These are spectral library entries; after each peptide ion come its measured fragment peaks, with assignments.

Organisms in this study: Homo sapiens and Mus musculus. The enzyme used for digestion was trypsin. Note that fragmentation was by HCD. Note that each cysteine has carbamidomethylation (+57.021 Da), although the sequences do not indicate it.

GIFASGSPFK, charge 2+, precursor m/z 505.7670
110.071, 53 | 112.087, 17 | 115.087, 17 | 120.081, 1000 (imm(F)) | 129.102, 112 (y1-H2O) | 130.065, 16
130.086, 53 (y1-NH3) | 136.075, 128 | 143.118, 542 (a2) | 147.112, 97 (y1) | 159.091, 80 | 170.059, 16
171.113, 136 (b2) | 175.119, 36 | 191.118, 130 (int(FA-CO)) | 197.128, 16 | 201.123, 21 | 217.134, 36 (int(PF-CO))
219.113, 83 (int(FA)) | 219.150, 17 | 233.165, 14 | 245.128, 34 (int(PF)) | 251.123, 24 | 260.197, 14
267.148, 90 | 273.159, 26 | 280.674, 58 | 283.143, 42 | 293.664, 16 | 294.182, 23 (y2)
295.145, 29 | 305.128, 15 | 306.162, 18 | 318.181, 69 (b3) | 322.155, 31 | 326.652, 43
334.195, 15 | 373.223, 16 (y3-H2O) | 391.234, 201 (y3) | 411.710, 23 (y8-H2O^2) | 476.220, 14 | 478.262, 39 (y4)
496.754, 14 | 517.277, 18 (y5-H2O) | 529.317, 18 | 535.289, 65 (y5) | 561.274, 21 | 577.273, 15
600.288, 24 | 604.308, 27 (y6-H2O) | 616.284, 44 | 622.319, 359 (y6) | 660.350, 61 | 675.346, 41 (y7-H2O)
676.340, 29 | 693.356, 325 (y7) | 699.360, 30 | 715.350, 53 | 733.385, 14 | 822.416, 33 (y8-H2O)
823.415, 43 | 840.424, 334 (y8) | 862.420, 20 | 912.425, 24
Estimated confidence: secure

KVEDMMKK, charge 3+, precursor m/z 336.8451
129.102, 1000 (y1-H2O) | 130.087, 160 (y1-NH3) | 147.113, 112 (y1) | 183.147, 183 | 201.124, 250 (int(VE-CO)) | 229.118, 94 (int(VE))
235.640, 84 | 260.142, 196 (int(MK)) | 269.149, 243 (y4^2) | 275.208, 118 (y2) | 331.170, 217 (prec-NH3^3) | 382.179, 179 (y6-H2O^2)
406.250, 194 (y3) | 440.716, 132 (y7^2) | 449.174, 98 | 455.214, 273 (b4-NH3) | 472.241, 127 (b4) | 652.317, 275 (y5)
719.613, 87 | 781.358, 264 (y6)
Estimated confidence: secure